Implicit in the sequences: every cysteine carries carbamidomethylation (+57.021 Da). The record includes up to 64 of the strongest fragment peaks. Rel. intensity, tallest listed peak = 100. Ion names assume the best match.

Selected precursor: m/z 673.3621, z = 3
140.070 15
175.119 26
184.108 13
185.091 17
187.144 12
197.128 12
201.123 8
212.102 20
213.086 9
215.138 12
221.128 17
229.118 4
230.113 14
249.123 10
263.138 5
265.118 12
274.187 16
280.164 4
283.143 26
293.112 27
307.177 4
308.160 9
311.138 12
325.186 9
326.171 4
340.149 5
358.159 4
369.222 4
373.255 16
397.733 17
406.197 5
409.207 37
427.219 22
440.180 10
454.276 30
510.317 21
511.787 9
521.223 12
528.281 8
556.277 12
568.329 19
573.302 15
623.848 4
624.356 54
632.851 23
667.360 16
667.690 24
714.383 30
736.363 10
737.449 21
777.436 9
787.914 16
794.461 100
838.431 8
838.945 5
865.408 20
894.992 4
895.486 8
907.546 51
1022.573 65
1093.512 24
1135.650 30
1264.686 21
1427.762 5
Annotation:
175.119	y1
274.187	y2
373.255	y3
510.317	y4
624.356	y5
737.449	y6
369.222	y6^2+
794.461	y7
397.733	y7^2+
907.546	y8
454.276	y8^2+
1022.573	y9
511.787	y9^2+
1135.650	y10
568.329	y10^2+
1264.686	y11
632.851	y11^2+
1427.762	y12
714.383	y12^2+
787.914	y13^2+
894.992	y15^2+
230.113	b2
777.436	y7-NH3
623.848	y11-H2O^2+
212.102	b2-H2O
213.086	b2-NH3
325.186	b3-H2O
326.171	b3-NH3
427.219	b4-NH3
573.302	b5-H2O
736.363	b6-H2O
865.408	b7-H2O
1093.512	b9-H2O
667.360	precursor-H2O^3+
667.690	precursor-NH3^3+
187.144	int(TL-CO)
197.128	int(TL-H2O)
201.123	int(LD-CO)
215.138	int(TL)
221.128	int(TF-CO)
229.118	int(LD)
249.123	int(TF)
265.118	int(YE-CO)
283.143	int(FY-CO)
293.112	int(YE)
311.138	int(FY)
340.149	int(ELD-H2O)
358.159	int(ELD)
406.197	int(YEL)
440.180	int(FYE)
521.223	int(YELD)
895.486	y15^2+ M+1
Best hit: QTLTFYELDLGLNHVVR
How sure: 99%
Chemical formula: C92H144N24O27 | Calculated monoisotopic mass: 2017.0633 Da | Protein match: Splicing factor 3B subunit 3 (SF3B3, Q15393) | Residues: 206-222 | Protein's organism: Homo sapiens | Precursor neutral mass: 2017.064 Da | Order not fixed by the main ion series: Q1-T2, L3-T4

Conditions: Taxon: Homo sapiens. Experimental condition: strain: K562; treatment: none (nuclear proteome); extract: nuclear extract, FASP digest; method: label-free, SAX fractionation; fraction: SAX pH 3. The spectra were recorded with HCD fragmentation.